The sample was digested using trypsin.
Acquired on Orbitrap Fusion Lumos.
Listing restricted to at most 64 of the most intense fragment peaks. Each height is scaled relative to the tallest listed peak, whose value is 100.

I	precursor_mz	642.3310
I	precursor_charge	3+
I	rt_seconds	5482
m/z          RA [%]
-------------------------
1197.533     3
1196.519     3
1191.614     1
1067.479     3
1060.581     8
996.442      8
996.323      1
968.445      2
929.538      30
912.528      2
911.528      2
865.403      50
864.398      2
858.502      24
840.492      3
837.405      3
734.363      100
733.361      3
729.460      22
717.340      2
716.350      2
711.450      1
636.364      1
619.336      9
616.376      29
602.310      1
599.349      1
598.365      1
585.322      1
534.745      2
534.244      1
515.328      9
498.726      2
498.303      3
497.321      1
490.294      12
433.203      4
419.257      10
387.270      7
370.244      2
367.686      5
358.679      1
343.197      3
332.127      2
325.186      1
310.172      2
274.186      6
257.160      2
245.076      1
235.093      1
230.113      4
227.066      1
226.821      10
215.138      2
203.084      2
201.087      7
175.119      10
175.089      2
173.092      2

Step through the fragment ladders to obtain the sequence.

The precursor at m/z 642.3310, charge 3+, has a neutral mass of 1923.971 Da.

The y series goes from the C-terminus, and its starting value is water plus a proton (19.018):
y1 175.119: +156.101 = R
y2 274.186: +99.067 = V
y3 387.270: +113.084 = L/I
y4 515.328: +128.058 = Q
y5 616.376: +101.048 = T
y6 729.460: +113.084 = L/I
y7 858.502: +129.042 = E
y8 929.538: +71.036 = A
y9 1060.581: +131.043 = M
y10 1191.614: +131.033 = M
The gap from the last y ion to the whole peptide (MH+) is 733.36, which corresponds to a gap, not read here

The b series is read from the N-terminus and starts from a proton (1.007):
b1 419.257: +418.250 = N with the terminal +304.21
b2 490.294: +71.037 = A
b3 619.336: +129.042 = E
b4 734.363: +115.027 = D
b5 865.403: +131.040 = M
b6 996.442: +131.039 = M
b7 1067.479: +71.037 = A
b8 1196.519: +129.040 = E

Matched to [TMTpro]-NAEDMMAELTQLVR, 1923.972 Da calc. The masses do not tell L from I, so that choice is not read from the ladders.

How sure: 99%
Explained peaks: 175.119 y1 | 274.186 y2 | 387.270 y3 | 515.328 y4 | 616.376 y5 | 729.460 y6 | 858.502 y7 | 929.538 y8 | 1060.581 y9 | 1191.614 y10 | 419.257 b1 | 490.294 b2 | 619.336 b3 | 734.363 b4 | 865.403 b5 | 996.442 b6 | 1067.479 b7 | 1196.519 b8 | 257.160 y2-NH3 | 370.244 y3-NH3 | 497.321 y4-H2O | 498.303 y4-NH3 | 598.365 y5-H2O | 599.349 y5-NH3 | 711.450 y6-H2O | 840.492 y7-H2O | 911.528 y8-H2O | 602.310 b3-NH3 | 716.350 b4-H2O | 717.340 b4-NH3 | 837.405 a5 | 968.445 a6 | 173.092 internal AE-CO | 175.089 internal MA-CO | 201.087 internal AE | 203.084 internal MA | 215.138 internal LT | 227.066 internal ED-H2O | 230.113 internal TQ | 245.076 internal ED | 325.186 internal LTQ-H2O | 332.127 internal MAE | 343.197 internal LTQ | 912.528 y8-H2O isotope